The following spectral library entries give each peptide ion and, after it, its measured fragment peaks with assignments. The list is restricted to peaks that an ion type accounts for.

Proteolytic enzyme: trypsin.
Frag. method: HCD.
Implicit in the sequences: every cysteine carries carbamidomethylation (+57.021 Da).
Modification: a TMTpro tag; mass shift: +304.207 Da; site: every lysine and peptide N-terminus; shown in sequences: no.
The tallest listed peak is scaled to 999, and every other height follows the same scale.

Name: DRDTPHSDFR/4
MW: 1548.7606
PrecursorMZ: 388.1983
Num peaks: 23
110.072 803 imm. H
112.087 52 imm. R-NH3
120.081 183 imm. F
158.093 77 y1-NH3
175.119 194 y1
207.124 39 internal PH-CO
235.119 46 internal PH
288.675 32 b2²⁺
305.161 112 y2-NH3
305.215 117 whole tag
322.151 29 y5-H2O²⁺
322.188 999 y2
331.156 31 y5²⁺
346.189 245 b3²⁺
383.696 33 prec-H2O⁴⁺
396.712 292 b4²⁺
420.242 63 b1
436.234 35 b5-H2O²⁺
437.214 77 y3
445.239 30 b5²⁺
524.247 227 y4
643.296 39 y5-H2O
661.307 81 y5
Assignment confidence: 99%

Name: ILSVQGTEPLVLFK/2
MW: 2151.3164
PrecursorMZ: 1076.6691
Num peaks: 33
183.149 59 internal PL-CO
211.144 94 internal PL
305.215 289 whole tag
310.213 93 internal PLV
390.304 361 a1
418.299 999 b1
451.320 654 y1
531.383 549 b2
598.389 678 y2
600.404 145 b3-H2O
618.415 550 b3
689.489 101 a4
699.473 229 b4-H2O
711.473 676 y3
717.483 412 b4
810.541 250 y4
817.546 55 a5
845.542 408 b5
902.563 154 b6
1003.610 207 b7
1020.679 675 y6
1104.661 68 a8
1114.643 143 b8-H2O
1132.653 485 b8
1149.722 101 y7
1307.790 178 y9
1342.792 142 b10
1418.825 63 y10-NH3
1435.850 96 y10
1441.860 146 b11
1554.945 81 b12
1621.953 77 y12
1735.034 50 y13
Assignment confidence: 99%

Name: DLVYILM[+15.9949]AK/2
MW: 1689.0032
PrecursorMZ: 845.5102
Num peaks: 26
305.215 235 whole tag
420.242 867 b1
451.320 467 y1
505.330 101 a2
522.358 384 y2
533.326 641 b2
604.399 228 a3
605.395 506 y3-CH4SO
632.394 999 b3
669.394 166 y3
718.479 460 y4-CH4SO
767.463 176 a4
782.477 153 y4
795.458 999 b4
813.510 930 prec-CH4SO²⁺
831.564 234 y5-CH4SO
880.547 187 a5
895.563 87 y5
908.542 746 b5
994.626 353 y6-CH4SO
1021.627 431 b6
1058.626 101 y6
1093.695 88 y7-CH4SO
1104.663 175 b7-CH4SO
1175.702 78 b8-CH4SO
1206.778 95 y8-CH4SO
Assignment confidence: 99%

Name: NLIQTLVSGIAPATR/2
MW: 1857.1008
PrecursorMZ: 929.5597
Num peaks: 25
175.119 460 y1
305.214 296 whole tag
419.257 999 b1
427.230 365 y4-NH3
444.257 495 y4
504.347 337 a2
515.295 236 y5
532.342 805 b2
645.426 606 b3
685.401 152 y7
772.433 460 y8
773.487 359 b4
871.500 402 y9
874.535 249 b5
920.556 155 prec-H2O²⁺
921.045 318 prec-NH3²⁺
984.587 179 y10
987.615 291 b6
1085.633 489 y11
1086.684 199 b7
1196.672 125 y12-NH3
1213.692 769 y12
1230.738 111 b9
1326.776 552 y13
1439.858 407 y14
Assignment confidence: 99%